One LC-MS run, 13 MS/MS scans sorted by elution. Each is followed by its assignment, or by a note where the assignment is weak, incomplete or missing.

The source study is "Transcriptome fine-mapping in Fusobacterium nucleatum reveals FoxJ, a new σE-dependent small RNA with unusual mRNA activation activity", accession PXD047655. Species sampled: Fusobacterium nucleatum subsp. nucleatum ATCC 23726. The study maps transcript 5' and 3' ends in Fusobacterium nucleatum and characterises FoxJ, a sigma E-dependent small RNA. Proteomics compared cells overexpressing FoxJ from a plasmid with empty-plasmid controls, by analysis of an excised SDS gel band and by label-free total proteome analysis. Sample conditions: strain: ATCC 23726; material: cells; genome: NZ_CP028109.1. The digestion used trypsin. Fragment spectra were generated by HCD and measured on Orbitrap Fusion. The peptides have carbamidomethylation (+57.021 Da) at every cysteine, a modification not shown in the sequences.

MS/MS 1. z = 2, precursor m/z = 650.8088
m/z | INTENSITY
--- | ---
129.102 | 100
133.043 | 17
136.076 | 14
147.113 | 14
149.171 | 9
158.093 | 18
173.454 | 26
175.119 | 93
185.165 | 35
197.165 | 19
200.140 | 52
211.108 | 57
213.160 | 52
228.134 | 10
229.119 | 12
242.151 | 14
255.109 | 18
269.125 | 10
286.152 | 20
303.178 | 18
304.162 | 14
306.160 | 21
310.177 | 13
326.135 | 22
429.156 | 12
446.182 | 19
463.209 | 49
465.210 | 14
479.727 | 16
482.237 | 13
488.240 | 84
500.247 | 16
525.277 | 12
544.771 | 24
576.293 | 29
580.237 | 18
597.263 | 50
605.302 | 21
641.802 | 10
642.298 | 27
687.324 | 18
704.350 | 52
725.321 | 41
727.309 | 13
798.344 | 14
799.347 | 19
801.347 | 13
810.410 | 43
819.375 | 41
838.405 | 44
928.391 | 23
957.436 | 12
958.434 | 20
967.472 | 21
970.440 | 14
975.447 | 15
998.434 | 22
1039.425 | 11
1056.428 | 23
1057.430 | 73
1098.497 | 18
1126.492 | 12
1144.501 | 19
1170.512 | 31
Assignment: LN(-nh3)DRDQLCQR (65%); anything else (35%)
Interpreted peaks: imm C(cam) at 133.043; y(1)-NH3 at 158.093; y(1) at 175.119; b(2) at 211.108; internal-QL at 242.151; y(2)-NH3 at 286.152; y(2) at 303.178; b(3) at 326.135; y(3)-NH3 at 446.182; y(3) at 463.209; b(4)-NH3 at 465.210; y(7)-NH3²⁺ at 479.727; b(4) at 482.237; y(7)²⁺ at 488.240; y(4) at 576.293; b(5)-NH3 at 580.237; b(5) at 597.263; precursor-H2O²⁺ at 641.802; precursor-NH3²⁺ at 642.298; y(5)-NH3 at 687.324; y(5) at 704.350; b(6) at 725.321; a(7) at 810.410; y(6) at 819.375; b(7) at 838.405; a(8) at 970.440; b(8) at 998.434; a(9) at 1098.497; b(9) at 1126.492

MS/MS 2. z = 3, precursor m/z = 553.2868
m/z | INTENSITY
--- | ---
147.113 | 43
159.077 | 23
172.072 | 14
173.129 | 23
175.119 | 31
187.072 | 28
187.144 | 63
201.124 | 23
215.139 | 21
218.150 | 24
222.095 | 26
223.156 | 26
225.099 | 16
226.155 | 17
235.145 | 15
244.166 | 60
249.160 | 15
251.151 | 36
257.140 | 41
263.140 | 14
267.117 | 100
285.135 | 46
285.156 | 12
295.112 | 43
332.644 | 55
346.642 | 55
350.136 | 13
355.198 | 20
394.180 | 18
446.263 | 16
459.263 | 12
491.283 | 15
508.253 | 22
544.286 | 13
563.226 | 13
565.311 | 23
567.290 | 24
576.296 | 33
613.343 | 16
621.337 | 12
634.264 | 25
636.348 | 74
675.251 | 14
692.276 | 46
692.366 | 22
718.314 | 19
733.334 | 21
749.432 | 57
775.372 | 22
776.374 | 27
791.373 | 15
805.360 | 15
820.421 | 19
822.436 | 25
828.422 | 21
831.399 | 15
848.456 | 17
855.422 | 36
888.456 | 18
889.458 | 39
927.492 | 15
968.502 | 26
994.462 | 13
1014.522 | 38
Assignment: MYVIHSVAEHTTAAK (99%)
Share of listed intensity explained: 23% | Cleavages seen: 9 of 14
Interpreted peaks: y(1) at 147.113; y(2)-NH3 at 201.124; y(2) at 218.150; a(2) at 267.117; b(2) at 295.112; b(3) at 394.180; y(5) at 491.283; y(11)-H2O²⁺ at 567.290; y(11)²⁺ at 576.296; y(8) at 828.422; y(9) at 927.492; y(10) at 1014.522

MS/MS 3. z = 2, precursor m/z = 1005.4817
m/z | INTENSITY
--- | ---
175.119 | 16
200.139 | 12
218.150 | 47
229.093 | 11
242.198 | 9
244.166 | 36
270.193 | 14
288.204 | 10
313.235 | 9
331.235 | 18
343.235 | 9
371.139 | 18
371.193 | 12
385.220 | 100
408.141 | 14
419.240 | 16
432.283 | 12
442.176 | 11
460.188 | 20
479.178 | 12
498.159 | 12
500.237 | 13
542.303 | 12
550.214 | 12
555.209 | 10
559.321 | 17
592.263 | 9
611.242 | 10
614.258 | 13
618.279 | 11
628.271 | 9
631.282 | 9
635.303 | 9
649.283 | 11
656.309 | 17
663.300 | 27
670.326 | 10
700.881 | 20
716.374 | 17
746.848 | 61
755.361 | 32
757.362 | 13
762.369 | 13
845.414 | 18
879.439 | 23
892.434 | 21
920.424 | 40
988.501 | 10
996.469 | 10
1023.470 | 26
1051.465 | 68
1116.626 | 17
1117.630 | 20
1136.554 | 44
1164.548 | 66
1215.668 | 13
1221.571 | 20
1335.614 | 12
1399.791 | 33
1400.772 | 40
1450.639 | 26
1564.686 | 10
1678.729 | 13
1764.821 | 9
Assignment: RIN(deam)GGGNSYMIGNDNNIAK via the M+1 peak (60%); anything else (40%)
Interpreted peaks: y(2)-H2O at 200.139; y(2) at 218.150; internal-NN at 229.093; a(2) at 242.198; b(2) at 270.193; y(3) at 331.235; b(3) at 385.220; y(5) at 559.321; b(7) at 670.326; y(14)-H2O²⁺ at 746.848; b(8) at 757.362; y(8) at 845.414; a(9) at 892.434; b(9) at 920.424; precursor-NH3²⁺ at 996.469; a(10) at 1023.470; b(10) at 1051.465; a(11) at 1136.554; b(11) at 1164.548; b(12) at 1221.571; b(13) at 1335.614; b(14) at 1450.639; b(15) at 1564.686; b(16) at 1678.729

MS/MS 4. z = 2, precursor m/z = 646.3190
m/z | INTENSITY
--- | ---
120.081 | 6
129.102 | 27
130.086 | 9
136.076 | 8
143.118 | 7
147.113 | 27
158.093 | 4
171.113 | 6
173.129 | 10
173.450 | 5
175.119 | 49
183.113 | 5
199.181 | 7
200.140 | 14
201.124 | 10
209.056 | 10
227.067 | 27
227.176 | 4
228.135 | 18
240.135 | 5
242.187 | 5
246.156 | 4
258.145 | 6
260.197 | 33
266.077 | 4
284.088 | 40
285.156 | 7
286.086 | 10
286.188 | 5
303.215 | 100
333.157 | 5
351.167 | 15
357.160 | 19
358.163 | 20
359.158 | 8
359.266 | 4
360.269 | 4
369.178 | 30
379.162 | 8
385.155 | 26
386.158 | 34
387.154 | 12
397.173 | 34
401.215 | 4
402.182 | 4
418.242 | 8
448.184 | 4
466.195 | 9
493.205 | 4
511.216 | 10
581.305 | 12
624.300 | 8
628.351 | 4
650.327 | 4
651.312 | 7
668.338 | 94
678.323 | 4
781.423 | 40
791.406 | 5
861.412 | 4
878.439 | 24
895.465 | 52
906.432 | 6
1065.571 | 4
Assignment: EN(-nh3)GLNISYDKR (75%); anything else (25%)
Interpreted peaks: imm Y at 136.076; internal-GL-CO at 143.118; y(1)-NH3 at 158.093; internal-GL at 171.113; internal-IS-CO at 173.129; y(1) at 175.119; internal-IS-H2O at 183.113; internal-LN-CO at 200.140; internal-IS at 201.124; b(2)-H2O at 209.056; b(2) at 227.067; internal-LN at 228.135; b(3)-H2O at 266.077; b(3) at 284.088; internal-GLN at 285.156; y(2)-NH3 at 286.188; y(2) at 303.215; a(4) at 369.178; b(4)-H2O at 379.162; b(4) at 397.173; y(3)-NH3 at 401.215; y(3) at 418.242; b(5)-H2O at 493.205; b(5) at 511.216; y(4) at 581.305; b(6) at 624.300; y(5)-H2O at 650.327; y(5)-NH3 at 651.312; y(5) at 668.338; y(6) at 781.423; y(7)-NH3 at 878.439; y(7) at 895.465; y(9) at 1065.571

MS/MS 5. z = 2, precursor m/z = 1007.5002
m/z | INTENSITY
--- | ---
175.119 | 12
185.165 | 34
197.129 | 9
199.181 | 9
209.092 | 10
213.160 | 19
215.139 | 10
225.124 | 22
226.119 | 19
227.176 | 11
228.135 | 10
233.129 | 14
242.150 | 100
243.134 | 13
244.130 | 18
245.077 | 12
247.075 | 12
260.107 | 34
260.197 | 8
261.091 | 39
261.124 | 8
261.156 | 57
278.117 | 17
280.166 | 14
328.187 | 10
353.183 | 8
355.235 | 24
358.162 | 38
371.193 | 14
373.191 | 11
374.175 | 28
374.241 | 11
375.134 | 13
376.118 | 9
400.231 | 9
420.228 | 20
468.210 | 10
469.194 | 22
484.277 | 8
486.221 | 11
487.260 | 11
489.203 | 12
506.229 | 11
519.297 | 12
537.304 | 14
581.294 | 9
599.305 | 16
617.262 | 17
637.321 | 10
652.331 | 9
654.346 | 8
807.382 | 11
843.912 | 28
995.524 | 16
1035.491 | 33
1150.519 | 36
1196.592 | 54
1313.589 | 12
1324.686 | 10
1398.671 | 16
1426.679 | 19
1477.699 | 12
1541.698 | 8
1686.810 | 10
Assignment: IVDPYNFERLN(deam)DYINK (55%); IVDPYN(deam)FERLNDYINK (30%); anything else (15%)
Same sequence; the site is what is uncertain.
Interpreted peaks (best match): a(2) at 185.165; b(2) at 213.160; y(2)-NH3 at 244.130; y(2) at 261.156; b(3) at 328.187; y(3) at 374.241; internal-DYIN at 506.229; y(4)-H2O at 519.297; y(4) at 537.304; y(5) at 652.331; internal-PYNFER at 807.382; y(13)²⁺ at 843.912; b(12) at 1477.699; y(13) at 1686.810

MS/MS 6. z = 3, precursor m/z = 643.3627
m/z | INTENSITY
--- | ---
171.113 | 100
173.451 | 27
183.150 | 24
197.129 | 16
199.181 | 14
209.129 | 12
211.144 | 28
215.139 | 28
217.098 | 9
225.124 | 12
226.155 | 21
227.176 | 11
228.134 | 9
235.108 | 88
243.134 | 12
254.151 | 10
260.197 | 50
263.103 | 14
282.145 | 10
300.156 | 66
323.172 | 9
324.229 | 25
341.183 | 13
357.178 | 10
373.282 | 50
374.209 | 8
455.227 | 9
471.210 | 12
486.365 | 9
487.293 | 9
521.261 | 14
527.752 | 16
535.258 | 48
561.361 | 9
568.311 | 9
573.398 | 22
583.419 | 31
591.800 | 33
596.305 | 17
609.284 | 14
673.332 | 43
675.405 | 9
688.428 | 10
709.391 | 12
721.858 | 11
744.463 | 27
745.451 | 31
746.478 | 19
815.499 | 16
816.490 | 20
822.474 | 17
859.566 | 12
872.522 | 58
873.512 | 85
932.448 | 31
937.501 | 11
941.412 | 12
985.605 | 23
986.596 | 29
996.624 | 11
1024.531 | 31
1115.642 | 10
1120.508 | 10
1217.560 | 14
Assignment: KPN(deam)NLNSYHLYPILLK (70%); KPNN(deam)LNSYHLYPILLK (25%)
Same sequence; the site is what is uncertain.
Interpreted peaks (best match): b(2)-NH3 at 209.129; b(2) at 226.155; y(2) at 260.197; b(3)-H2O at 323.172; internal-PIL at 324.229; b(3) at 341.183; y(3) at 373.282; internal-LYP at 374.209; b(4) at 455.227; y(4) at 486.365; internal-LYPI at 487.293; b(9)²⁺ at 535.258; b(5) at 568.311; y(5) at 583.419; b(10)²⁺ at 591.800; b(11)²⁺ at 673.332; b(12)²⁺ at 721.858; y(6) at 746.478; y(7) at 859.566; b(8) at 932.448; y(8) at 996.624

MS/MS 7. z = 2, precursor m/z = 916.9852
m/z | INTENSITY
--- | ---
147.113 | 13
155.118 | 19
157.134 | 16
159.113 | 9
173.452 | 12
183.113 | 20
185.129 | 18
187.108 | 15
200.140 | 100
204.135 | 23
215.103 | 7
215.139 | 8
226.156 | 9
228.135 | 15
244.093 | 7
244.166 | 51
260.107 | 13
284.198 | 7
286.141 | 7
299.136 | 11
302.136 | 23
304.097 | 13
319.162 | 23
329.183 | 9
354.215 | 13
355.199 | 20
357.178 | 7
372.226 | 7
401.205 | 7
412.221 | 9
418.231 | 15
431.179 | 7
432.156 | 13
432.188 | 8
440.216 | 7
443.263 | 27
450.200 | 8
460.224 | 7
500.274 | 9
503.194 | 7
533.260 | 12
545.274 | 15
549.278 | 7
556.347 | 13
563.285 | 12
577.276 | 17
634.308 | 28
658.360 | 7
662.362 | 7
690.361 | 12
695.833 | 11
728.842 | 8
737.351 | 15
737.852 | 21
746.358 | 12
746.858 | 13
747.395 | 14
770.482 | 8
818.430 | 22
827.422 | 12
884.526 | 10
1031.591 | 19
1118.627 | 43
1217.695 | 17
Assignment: IAN(deam)GMQVSFNTLIAQPK (98%)
Share of listed intensity explained: 35% | Cleavages seen: 12 of 16
Interpreted peaks: y(1) at 147.113; a(2) at 157.134; b(2) at 185.129; y(2)-H2O at 226.156; internal-AN(deam)G at 244.093; y(2) at 244.166; internal-N(deam)GM at 304.097; a(4) at 329.183; y(3)-H2O at 354.215; y(3)-NH3 at 355.199; b(4) at 357.178; y(3) at 372.226; internal-N(deam)GMQ at 432.156; y(4) at 443.263; internal-SFNT at 450.200; y(5) at 556.347; y(7) at 770.482; y(8) at 884.526; y(9) at 1031.591; y(10) at 1118.627; y(11) at 1217.695

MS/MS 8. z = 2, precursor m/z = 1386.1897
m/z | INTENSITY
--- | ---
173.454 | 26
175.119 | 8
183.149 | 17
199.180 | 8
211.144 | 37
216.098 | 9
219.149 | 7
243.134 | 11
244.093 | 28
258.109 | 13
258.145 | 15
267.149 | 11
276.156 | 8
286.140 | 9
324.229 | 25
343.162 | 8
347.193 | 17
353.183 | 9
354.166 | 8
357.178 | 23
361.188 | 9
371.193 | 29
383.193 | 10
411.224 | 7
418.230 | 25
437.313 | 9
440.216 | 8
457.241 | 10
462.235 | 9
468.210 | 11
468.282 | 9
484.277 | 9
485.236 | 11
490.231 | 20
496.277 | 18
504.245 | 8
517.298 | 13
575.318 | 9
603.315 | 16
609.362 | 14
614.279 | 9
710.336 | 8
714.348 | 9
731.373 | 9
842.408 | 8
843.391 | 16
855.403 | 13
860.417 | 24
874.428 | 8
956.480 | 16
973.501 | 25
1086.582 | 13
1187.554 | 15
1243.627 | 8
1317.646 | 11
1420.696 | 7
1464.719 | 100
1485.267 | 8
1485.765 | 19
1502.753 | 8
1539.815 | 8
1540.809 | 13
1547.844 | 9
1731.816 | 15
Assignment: N(deam)GIPLIIVDDENRENEGDLFVAAEK (45%); N(deam)GIPLIIVDDENRENEGDIFVAAEK (45%)
I/L variants: identical fragment masses.
Interpreted peaks (best match): a(3) at 258.145; y(2) at 276.156; b(3) at 286.140; y(3) at 347.193; b(4) at 383.193; y(4) at 418.230; a(5) at 468.282; b(5) at 496.277; y(5) at 517.298; b(6) at 609.362; y(22)²⁺ at 1243.627

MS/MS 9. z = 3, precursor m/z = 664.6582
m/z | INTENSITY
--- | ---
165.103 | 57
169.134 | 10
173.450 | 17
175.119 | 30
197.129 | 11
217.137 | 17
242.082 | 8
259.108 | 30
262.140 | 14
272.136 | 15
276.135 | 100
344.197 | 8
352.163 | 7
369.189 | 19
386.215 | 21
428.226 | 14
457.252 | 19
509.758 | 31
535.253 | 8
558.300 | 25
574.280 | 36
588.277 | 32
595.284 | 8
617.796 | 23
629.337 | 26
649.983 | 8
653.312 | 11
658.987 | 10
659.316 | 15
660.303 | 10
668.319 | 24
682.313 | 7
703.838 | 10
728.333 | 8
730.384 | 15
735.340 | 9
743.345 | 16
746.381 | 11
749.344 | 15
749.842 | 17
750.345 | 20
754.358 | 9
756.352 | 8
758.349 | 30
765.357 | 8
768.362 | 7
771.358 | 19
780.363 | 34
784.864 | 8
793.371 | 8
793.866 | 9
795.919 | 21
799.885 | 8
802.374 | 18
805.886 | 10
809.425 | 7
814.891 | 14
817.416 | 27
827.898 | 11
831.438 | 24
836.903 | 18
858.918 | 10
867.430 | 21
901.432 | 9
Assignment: FQLPVFLYESTATAPNR with a calcium ion in place of two protons (+37.947 Da); the site is not settled (90%)
Interpreted peaks: y(1) at 175.119; b(2)-NH3 at 259.108; y(2)-NH3 at 272.136; b(2) at 276.135; internal-PVF at 344.197; y(3)-NH3 at 369.189; y(3) at 386.215; y(4) at 457.252; y(14)³⁺ at 535.253; y(5) at 558.300; y(6) at 629.337; precursor-NH3³⁺ at 658.987; precursor-NH3³⁺+i at 659.316; y(7) at 730.384; y(14)-H2O²⁺ at 793.371; y(14)-NH3²⁺ at 793.866; y(14)²⁺ at 802.374; y(8) at 817.416; y(15)²⁺ at 858.918

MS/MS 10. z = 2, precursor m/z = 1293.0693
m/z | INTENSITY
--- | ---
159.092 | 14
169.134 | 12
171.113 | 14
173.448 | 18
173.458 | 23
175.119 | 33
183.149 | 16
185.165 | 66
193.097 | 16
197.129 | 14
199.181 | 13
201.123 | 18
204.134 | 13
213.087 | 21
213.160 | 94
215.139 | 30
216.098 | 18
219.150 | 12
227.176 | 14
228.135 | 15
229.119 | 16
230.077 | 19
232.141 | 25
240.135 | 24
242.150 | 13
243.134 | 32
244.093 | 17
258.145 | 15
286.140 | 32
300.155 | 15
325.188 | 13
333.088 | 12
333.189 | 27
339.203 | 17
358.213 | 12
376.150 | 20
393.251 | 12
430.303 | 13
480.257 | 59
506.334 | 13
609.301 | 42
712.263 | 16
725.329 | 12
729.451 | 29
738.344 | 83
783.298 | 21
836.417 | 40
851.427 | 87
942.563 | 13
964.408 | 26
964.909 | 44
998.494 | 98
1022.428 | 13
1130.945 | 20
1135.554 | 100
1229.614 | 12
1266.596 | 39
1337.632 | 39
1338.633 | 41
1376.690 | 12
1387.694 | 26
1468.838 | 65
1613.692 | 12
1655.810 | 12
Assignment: VLICGN(deam)GGSNCDAMHFIEEFTGR (70%); VLICGNGGSNCDAMHFIEEFTGR via the M+1 peak (25%)
Interpreted peaks (best match): y(1) at 175.119; a(2) at 185.165; internal-LI-CO at 199.181; b(2) at 213.160; internal-IE-CO at 215.139; internal-LI at 227.176; internal-GN(deam)G at 230.077; y(2) at 232.141; internal-IE at 243.134; internal-CGN(deam) at 333.088; y(3) at 333.189; y(4) at 480.257; y(5) at 609.301; y(6) at 738.344; y(7) at 851.427; y(17)²⁺ at 964.408; y(17)²⁺+i at 964.909; y(8) at 998.494; y(9) at 1135.554; y(10) at 1266.596; y(11) at 1337.632; y(11)+i at 1338.633

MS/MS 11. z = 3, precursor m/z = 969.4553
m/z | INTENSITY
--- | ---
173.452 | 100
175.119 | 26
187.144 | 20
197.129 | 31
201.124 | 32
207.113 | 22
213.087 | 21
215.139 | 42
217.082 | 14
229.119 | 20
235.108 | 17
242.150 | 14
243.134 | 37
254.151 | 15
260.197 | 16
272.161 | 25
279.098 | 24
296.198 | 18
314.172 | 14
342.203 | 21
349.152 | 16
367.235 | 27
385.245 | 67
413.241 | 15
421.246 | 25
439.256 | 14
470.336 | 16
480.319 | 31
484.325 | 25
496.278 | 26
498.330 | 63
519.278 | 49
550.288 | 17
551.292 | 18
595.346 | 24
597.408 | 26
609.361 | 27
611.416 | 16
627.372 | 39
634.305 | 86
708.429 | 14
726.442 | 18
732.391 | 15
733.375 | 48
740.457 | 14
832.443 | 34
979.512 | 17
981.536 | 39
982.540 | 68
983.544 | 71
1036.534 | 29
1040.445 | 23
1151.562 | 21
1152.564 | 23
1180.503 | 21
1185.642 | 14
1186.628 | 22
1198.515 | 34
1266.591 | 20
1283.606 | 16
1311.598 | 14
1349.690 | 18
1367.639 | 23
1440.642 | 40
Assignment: YDSAQGRFDGTIEVTDDGFVVN(deam)GDSIK (99%)
Share of listed intensity explained: 34% | Cleavages seen: 15 of 26
Interpreted peaks: internal-GTI-H2O at 254.151; y(2) at 260.197; internal-GTI at 272.161; b(2) at 279.098; internal-VVN(deam) at 314.172; internal-IEV at 342.203; y(5) at 519.278; y(6) at 634.305; y(7) at 733.375; y(8) at 832.443; y(9) at 979.512; y(10) at 1036.534; b(9) at 1040.445; y(11) at 1151.562; y(11)+i at 1152.564; b(11)-H2O at 1180.503; b(11) at 1198.515; y(12) at 1266.591; a(12) at 1283.606; b(12) at 1311.598; y(13) at 1367.639; b(13) at 1440.642

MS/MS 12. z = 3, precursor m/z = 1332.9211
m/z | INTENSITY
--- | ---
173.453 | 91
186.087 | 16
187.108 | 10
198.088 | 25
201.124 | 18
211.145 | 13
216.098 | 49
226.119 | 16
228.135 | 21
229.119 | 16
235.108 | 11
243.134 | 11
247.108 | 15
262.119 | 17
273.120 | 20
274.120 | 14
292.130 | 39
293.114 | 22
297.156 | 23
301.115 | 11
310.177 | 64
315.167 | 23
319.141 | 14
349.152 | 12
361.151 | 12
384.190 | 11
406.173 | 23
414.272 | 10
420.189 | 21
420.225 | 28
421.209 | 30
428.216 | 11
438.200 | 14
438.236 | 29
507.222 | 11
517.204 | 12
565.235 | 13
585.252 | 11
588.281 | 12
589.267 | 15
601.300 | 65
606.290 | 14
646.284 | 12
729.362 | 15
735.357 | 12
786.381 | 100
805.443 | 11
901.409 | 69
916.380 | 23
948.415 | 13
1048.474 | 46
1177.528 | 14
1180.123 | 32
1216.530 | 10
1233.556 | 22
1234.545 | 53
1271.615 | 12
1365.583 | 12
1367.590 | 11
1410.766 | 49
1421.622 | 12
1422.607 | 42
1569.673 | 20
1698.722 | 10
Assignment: NTVSGFNSSAFGSQYEVTGNFSGAFGM(ox)GEFN(deam)GQYQYK via the M+2 peak (90%)
Share of listed intensity explained: 64% | Cleavages seen: 12 of 36
Interpreted peaks: internal-GQ at 186.087; internal-VS at 187.108; b(2)-H2O at 198.088; internal-TV at 201.124; b(2) at 216.098; internal-EV at 229.119; internal-FS at 235.108; internal-FN at 262.119; internal-GSQ at 273.120; internal-QY at 292.130; internal-YE at 293.114; b(3)-H2O at 297.156; internal-N(deam)GQ at 301.115; y(2) at 310.177; b(3) at 315.167; internal-GFN at 319.141; internal-FNS at 349.152; b(4)-H2O at 384.190; internal-SGFN at 406.173; internal-QYQ at 420.189; y(3)-H2O at 420.225; y(3)-NH3 at 421.209; y(3) at 438.236; b(6)-H2O at 588.281; y(9)²⁺ at 589.267; y(4) at 601.300; b(6) at 606.290; y(5) at 729.362; y(6) at 786.381; y(7) at 901.409; b(10)-NH3 at 948.415; y(8) at 1048.474; y(9) at 1177.528; y(10)-H2O at 1216.530; y(10) at 1234.545; b(14)-NH3 at 1367.590

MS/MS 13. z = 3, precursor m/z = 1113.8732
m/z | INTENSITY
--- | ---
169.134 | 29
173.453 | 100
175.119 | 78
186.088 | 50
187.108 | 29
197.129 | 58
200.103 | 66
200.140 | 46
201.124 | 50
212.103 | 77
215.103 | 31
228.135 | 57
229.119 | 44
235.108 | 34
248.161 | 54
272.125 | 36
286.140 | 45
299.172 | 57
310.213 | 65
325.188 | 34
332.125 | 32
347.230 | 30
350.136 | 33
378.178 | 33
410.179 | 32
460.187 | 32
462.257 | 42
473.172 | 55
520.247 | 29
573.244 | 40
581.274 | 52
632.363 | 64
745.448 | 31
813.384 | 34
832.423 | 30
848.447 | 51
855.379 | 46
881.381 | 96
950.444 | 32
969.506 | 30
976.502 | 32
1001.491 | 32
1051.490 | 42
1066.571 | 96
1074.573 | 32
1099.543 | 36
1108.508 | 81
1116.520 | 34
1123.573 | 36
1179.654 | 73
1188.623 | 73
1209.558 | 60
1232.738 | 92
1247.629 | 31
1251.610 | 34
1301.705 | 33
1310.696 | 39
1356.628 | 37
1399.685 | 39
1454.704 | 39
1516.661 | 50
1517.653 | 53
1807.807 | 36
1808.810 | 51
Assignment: LRSYIGAYAAIMGGVDAICFTGGIGENSSMTR via the M+1 peak (90%)
Share of listed intensity explained: 31% | Cleavages seen: 11 of 31
Interpreted peaks: y(1) at 175.119; internal-GGI at 228.135; internal-GVD at 272.125; internal-VDA at 286.140; internal-DAIC at 460.187; y(5) at 581.274; y(8) at 881.381; y(10) at 1051.490; b(10) at 1066.571; y(11) at 1108.508; b(11) at 1179.654; y(12) at 1209.558; b(12) at 1310.696; y(13) at 1356.628; y(14) at 1516.661; y(14)+i at 1517.653